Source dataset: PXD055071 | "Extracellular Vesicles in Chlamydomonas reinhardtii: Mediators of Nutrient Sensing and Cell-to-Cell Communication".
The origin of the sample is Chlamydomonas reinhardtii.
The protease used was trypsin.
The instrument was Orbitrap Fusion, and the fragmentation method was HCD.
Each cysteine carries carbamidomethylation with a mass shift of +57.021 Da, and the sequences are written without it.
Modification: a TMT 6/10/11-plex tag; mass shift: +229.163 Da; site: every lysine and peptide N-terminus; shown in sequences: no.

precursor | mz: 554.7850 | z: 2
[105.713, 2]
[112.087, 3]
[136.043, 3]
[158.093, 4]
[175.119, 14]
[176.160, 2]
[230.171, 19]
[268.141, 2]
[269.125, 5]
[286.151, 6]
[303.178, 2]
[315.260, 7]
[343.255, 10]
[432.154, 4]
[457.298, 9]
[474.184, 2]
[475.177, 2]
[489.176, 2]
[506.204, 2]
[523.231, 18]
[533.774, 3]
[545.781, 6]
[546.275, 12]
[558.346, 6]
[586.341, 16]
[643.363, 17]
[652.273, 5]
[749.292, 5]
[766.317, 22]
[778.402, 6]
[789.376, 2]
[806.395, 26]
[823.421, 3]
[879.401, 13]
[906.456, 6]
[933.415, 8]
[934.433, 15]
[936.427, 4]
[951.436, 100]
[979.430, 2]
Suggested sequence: LNEGM[Dioxidation]QR (high)
Modifications: dioxidation on M5 | Molecular formula: C41[13C]4H78N13[15N]O16S | Mass error: +0.8 ppm | Intensity explained: 54% | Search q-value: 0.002 | Protein: Plasma membrane ATPase (PMA2, Q93Z22) | Taxon: Chlamydomonas reinhardtii | Residues the ladder does not order: none
Interpreted peaks: 112.087 = imm R-NH3; 158.093 = y1-NH3; 175.119 = y1; 230.171 = tag ion; 286.151 = y2-NH3; 303.178 = y2; 315.260 = a1; 343.255 = b1; 457.298 = b2; 506.204 = y4-NH3; 523.231 = y4; 545.781 = p-H2O^2+; 546.275 = p-NH3^2+; 558.346 = a3; 586.341 = b3; 643.363 = b4; 652.273 = y5; 749.292 = y6-NH3; 766.317 = y6; 778.402 = a5; 806.395 = b5